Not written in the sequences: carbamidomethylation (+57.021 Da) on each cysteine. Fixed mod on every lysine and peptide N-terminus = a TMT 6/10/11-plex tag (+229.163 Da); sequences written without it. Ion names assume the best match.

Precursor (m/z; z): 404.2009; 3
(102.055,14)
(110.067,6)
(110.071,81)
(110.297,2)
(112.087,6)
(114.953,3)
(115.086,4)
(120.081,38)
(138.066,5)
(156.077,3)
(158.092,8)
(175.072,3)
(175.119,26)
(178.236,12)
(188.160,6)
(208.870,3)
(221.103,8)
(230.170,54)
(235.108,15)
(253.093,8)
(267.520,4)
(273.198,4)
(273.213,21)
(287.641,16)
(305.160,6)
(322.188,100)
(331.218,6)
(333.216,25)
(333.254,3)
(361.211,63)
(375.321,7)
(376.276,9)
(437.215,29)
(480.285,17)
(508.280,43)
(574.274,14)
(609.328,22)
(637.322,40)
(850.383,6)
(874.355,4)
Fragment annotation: y1 +R at 175.119 | y2 +F at 322.188 | y3 +D at 437.215 | y4 +H at 574.274 | y4^2+ at 287.641 | y6 +FE at 850.383 | b1 +M at 361.211 | b2 +F at 508.280 | b3 +E at 637.322 | y1-NH3 at 158.092 | y2-NH3 at 305.160 | a1 at 333.216 | a2 at 480.285 | a3 at 609.328 | int(HD) at 253.093 | E immonium at 102.055 | H immonium at 110.071 | R-NH3 immonium at 112.087 | F immonium at 120.081 | whole tag at 230.170
Putative peptide: MFEHDFR
Certainty: 0.99
Calculated monoisotopic mass: 1209.5804 Da
Mass error: +0.4 ppm
Explained intensity: 83%
From protein: Versican core protein (VCAN, A0ABI7Z9G7)
Protein's organism: Felis catus
Order taken from the database: none

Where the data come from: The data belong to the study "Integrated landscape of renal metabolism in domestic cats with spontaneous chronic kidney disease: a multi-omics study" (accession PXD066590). Species sampled: Felis catus. Enzyme: trypsin. MS instrument: Orbitrap Fusion Lumos.